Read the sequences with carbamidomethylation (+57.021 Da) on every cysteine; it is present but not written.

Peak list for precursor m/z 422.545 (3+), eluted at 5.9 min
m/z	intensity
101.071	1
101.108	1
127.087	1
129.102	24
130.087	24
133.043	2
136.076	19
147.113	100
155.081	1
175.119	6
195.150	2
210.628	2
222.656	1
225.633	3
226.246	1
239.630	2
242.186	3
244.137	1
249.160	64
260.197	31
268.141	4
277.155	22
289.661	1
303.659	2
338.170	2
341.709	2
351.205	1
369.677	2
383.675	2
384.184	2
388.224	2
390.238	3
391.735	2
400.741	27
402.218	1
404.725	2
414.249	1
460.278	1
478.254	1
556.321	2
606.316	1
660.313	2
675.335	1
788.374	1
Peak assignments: y1 at 175.119, y5 at 660.313, y7 at 788.374, b4 at 478.254, b4^2+ at 239.630, b5^2+ at 268.141, b6 at 606.316, b6^2+ at 303.659, b7^2+ at 383.675, y3-17 at 384.184, imm(C(cam)) at 133.043
Shortlist:
1. SRPHGACVPQ[Deamidated]R, 75%
2. anything else, 25%
Precursor neutral mass: 1264.613 Da

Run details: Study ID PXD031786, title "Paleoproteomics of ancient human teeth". Species: Homo sapiens. Experimental condition: material: ancient tooth. Peptides were generated by digestion with trypsin. The data come from Orbitrap Exploris 480.